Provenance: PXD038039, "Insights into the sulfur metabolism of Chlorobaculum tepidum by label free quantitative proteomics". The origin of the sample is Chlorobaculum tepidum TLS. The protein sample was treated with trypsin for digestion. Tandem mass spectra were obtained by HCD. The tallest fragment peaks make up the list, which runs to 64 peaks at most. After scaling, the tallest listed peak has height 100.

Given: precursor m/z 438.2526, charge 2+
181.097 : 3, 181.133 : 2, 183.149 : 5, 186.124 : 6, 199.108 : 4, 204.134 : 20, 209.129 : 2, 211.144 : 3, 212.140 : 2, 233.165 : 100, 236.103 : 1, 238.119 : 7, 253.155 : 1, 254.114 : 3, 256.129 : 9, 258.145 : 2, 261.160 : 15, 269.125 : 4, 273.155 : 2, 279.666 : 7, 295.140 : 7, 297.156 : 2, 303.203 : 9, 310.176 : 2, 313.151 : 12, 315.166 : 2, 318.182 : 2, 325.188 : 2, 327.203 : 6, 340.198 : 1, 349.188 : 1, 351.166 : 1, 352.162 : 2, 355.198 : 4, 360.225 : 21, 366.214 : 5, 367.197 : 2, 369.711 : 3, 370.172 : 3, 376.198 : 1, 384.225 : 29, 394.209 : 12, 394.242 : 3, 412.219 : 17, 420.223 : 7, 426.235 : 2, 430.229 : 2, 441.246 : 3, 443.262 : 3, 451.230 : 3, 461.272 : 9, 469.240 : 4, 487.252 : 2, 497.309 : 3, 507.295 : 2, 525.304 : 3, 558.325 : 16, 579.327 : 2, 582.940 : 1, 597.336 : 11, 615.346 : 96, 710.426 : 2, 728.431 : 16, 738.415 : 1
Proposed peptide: FLGPTGVGK
Estimated confidence: 99%
Mass error: -0.7 ppm
Explained intensity: 73%
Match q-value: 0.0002
Peak annotations:
y2 204.134
y3 303.203
y4 360.225
y5 461.272
y6 558.325
y6^2 279.666
y7 615.346
y8 728.431
b2 261.160
b3 318.182
y2-H2O 186.124
y5-H2O 443.262
y7-H2O 597.336
y8-H2O 710.426
a2 233.165
internal PT-H2O 181.097
internal PT 199.108
internal GPT-H2O 238.119
internal GPT 256.129
internal TGV 258.145
internal GPTG 313.151
internal TGVG 315.166
internal PTGV 355.198
internal PTGVG 412.219